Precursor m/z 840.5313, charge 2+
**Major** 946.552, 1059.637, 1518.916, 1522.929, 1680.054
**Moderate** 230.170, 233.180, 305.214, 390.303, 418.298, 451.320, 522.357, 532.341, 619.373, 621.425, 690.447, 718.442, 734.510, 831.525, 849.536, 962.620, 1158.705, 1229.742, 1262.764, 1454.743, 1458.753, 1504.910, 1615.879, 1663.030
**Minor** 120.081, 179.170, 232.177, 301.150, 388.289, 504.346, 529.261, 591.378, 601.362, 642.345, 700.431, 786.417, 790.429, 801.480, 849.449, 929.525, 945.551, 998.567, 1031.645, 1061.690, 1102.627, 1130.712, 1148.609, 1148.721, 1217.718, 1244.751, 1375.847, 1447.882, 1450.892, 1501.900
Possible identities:
  (+304.21)-INSVLDIVAK(+304.21) - very strong, 99%
Modified residues: a TMTpro tag on the N-terminus and a TMTpro tag on K10; Molecular formula: C64[13C]14H136N14[15N]4O21; Calculated mass: 1679.0479 Da; Precursor error: +0.1 ppm; Explained intensity: 73%; Bonds covered: 9 of 9; Order not fixed by the main ion series: none
Peak annotations: 451.320 y1, 522.357 y2, 621.425 y3, 734.510 y4, 849.536 y5, 962.620 y6, 1061.690 y7, 1148.721 y8, 1262.764 y9, 418.298 b1, 532.341 b2, 619.373 b3, 718.442 b4, 831.525 b5, 946.552 b6, 1059.637 b7, 1158.705 b8, 1229.742 b9, 1130.712 y8-H2O, 1244.751 y9-H2O, 601.362 b3-H2O, 700.431 b4-H2O, 929.525 b6-NH3, 390.303 a1, 504.346 a2, 591.378 a3, 690.447 a4, 1031.645 a7, 1680.054 parent, 301.150 int(NSV), 305.214 cleaved tag

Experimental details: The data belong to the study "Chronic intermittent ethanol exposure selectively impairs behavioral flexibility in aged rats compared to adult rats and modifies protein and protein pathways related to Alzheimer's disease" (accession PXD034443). Sample source (organism): Rattus norvegicus. Experimental condition: material: hippocampus; time: aged (70 weeks old at start); tmt mix: ethanol gavage and water gavage rats; fraction: 18. Cleavage enzyme: trypsin. Data acquired on Q Exactive HF.